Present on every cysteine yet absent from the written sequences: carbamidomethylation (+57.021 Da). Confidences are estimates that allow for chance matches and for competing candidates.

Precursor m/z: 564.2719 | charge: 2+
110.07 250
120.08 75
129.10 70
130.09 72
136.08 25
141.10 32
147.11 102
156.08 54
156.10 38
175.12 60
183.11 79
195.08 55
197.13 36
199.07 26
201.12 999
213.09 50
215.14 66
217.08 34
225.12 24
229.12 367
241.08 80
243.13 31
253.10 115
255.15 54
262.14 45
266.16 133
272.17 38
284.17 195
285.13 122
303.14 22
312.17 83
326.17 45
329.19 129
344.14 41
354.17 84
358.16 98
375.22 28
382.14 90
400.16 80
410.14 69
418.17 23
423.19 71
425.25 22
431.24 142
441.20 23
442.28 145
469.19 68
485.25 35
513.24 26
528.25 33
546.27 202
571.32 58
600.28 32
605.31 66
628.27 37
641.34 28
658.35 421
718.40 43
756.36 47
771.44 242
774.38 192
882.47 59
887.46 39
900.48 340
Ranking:
- [Gln->pyro-Glu]-QELDIDFHK: confident
Mods: cyclisation to pyroglutamate on the N-terminus; Molecular formula: C51H74N12O17; Monoisotopic mass: 1126.5295 Da; Intensity explained: 33%; Cleavages seen: 7 of 8; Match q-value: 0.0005; Residues whose order the peaks leave open: Q1-E2
Fragment matches: 110.07 [immonium H]; 120.08 [immonium F]; 129.10 [y1-H2O]; 130.09 [y1-NH3]; 147.11 [y1]; 213.09 [a2]; 241.08 [b2]; 266.16 [y2-H2O]; 284.17 [y2]; 326.17 [a3]; 344.14 [int(DID)]; 354.17 [b3]; 358.16 [int(ELD)]; 400.16 [int(DFH)]; 431.24 [y3]; 441.20 [a4]; 469.19 [b4]; 513.24 [int(IDFH)]; 528.25 [y4-H2O]; 546.27 [y4]; 641.34 [y5-H2O]; 756.36 [y6-H2O]; 774.38 [y6]; 887.46 [y7]

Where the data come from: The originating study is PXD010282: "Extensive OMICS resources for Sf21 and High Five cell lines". Species in the dataset: Spodoptera frugiperda and Trichoplusia ni. Sample conditions: strain: Sf21; material: cells; extract: tryptic peptides, high pH reversed-phase prefractionated; method: MaxQuant Andromeda peak list, HCD FTMS. Proteins were subjected to digestion with trypsin. Fragments with a clear isotope pattern were recalculated as singly charged ions.